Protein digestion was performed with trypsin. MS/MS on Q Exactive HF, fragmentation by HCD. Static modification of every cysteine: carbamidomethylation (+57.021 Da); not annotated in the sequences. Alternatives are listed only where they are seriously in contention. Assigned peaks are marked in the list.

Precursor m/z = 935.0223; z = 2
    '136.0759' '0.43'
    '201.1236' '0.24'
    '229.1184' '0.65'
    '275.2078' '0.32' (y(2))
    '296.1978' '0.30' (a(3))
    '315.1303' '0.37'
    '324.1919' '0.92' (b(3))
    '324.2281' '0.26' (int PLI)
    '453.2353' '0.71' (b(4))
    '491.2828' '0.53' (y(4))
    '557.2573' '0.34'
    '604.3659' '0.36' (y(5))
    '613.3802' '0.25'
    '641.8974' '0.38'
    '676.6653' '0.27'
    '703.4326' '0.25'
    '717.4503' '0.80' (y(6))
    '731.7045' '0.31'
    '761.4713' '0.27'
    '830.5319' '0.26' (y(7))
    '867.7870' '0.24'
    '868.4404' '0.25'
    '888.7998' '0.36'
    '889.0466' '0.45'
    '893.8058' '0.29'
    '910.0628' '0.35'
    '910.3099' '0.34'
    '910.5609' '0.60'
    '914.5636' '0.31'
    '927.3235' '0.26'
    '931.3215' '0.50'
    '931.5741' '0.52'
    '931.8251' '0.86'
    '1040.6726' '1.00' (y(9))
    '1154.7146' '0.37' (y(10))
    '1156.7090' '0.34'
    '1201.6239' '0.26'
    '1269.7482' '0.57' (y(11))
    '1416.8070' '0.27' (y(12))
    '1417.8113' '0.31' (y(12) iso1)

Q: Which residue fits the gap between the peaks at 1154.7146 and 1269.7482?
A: Gap of 115.0336 observed, consistent with residue mass 115.0269 for aspartate (D).

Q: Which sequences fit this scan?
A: [Gln->pyro-Glu]-QLVEFDNPLILITDKK (99%)

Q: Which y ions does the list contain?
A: y2, y4, y5, y6, y7, y9, y10, y11 and y12.

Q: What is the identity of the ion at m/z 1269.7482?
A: m/z 1269.7482, ion y(11), the last 11 residues (DNPLILITDKK), charge 1+.

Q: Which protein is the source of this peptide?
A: Chaperonin GroEL 2 (groEL2, P22034), residues 209 to 224.